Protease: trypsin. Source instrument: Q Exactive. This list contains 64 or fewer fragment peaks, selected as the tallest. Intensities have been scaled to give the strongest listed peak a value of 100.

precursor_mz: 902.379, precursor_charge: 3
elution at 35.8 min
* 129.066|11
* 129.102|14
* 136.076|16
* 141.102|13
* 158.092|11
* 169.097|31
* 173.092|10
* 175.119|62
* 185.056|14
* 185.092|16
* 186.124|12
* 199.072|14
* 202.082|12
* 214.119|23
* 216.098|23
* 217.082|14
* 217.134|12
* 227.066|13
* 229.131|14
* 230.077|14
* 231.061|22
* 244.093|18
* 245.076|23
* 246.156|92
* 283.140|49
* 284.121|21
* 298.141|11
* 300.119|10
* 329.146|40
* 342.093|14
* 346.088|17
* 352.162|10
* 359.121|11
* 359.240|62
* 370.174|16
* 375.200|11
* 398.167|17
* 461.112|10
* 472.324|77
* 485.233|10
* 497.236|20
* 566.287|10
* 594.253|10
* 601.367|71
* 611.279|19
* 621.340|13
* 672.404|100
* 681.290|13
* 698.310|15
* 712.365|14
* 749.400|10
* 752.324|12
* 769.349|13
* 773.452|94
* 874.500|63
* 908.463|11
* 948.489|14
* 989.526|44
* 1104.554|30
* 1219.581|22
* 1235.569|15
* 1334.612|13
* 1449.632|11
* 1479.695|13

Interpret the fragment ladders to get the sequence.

The precursor appears at m/z 902.379 with charge 3+; its neutral mass is 2704.115 Da.

Starting from water plus a proton (19.018), the y series reads from the C-terminus:
y1 175.119: +156.101 = R
y2 246.156: +71.037 = A
y3 359.240: +113.084 = L/I
y4 472.324: +113.084 = L/I
y5 601.367: +129.043 = E
y6 672.404: +71.037 = A
y7 773.452: +101.048 = T
y8 874.500: +101.048 = T
y9 989.526: +115.026 = D
y10 1104.554: +115.028 = D
y11 1219.581: +115.027 = D
y12 1334.612: +115.031 = D
y13 1449.632: +115.020 = D
End of the y ladder to MH+: 1255.49 = an open gap

b series, N-terminal residue first, counted from a proton (1.007):
b2 214.119: +213.112 = tentatively G + R, or N + V, order unknown
b3 329.146: +115.027 = D
b5 497.236: +168.090 = tentatively A + P, order unknown
b6 611.279: +114.043 = N
b7 698.310: +87.031 = S
b8 769.349: +71.039 = A

Across the two ladders, b 769.349 to the complement of y 1449.632: 487.15 = an open gap

These singly charged ions give only part of the sequence: (213.112 Da)D(168.090 Da)NSA(487.15 Da)DDDDDTTAELLAR. L stands for leucine or isoleucine, which have the same mass.

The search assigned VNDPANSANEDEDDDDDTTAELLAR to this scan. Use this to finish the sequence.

VN accounts for the 213.112 gap (calc. 213.111).
PA accounts for the 168.090 gap (calc. 168.090).
NEDE accounts for the 487.15 gap (calc. 487.155).
Total: 2704.122 Da calculated, 2704.115 Da from the precursor.

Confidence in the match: 99%
Labelled peaks: 175.119 y1 | 246.156 y2 | 359.240 y3 | 472.324 y4 | 601.367 y5 | 672.404 y6 | 773.452 y7 | 874.500 y8 | 989.526 y9 | 1104.554 y10 | 1219.581 y11 | 1334.612 y12 | 1449.632 y13 | 214.119 b2 | 329.146 b3 | 497.236 b5 | 611.279 b6 | 698.310 b7 | 769.349 b8 | 158.092 y1-17 | 229.131 y2-17 | 594.253 b6-17 | 681.290 b7-17 | 752.324 b8-17 | 186.124 a2 | 141.102 internal-PA-28 | 169.097 internal-PA | 173.092 internal-TA | 199.072 internal-DT-18 | 202.082 internal-NS | 216.098 internal-NE-28 | 217.082 internal-DT | 227.066 internal-ED-18 | 230.077 internal-ND | 231.061 internal-DD | 244.093 internal-NE | 245.076 internal-ED | 283.140 internal-PAN | 346.088 internal-DDD | 359.121 internal-NED | 370.174 internal-PANS | 398.167 internal-NDPA | 461.112 internal-DDDD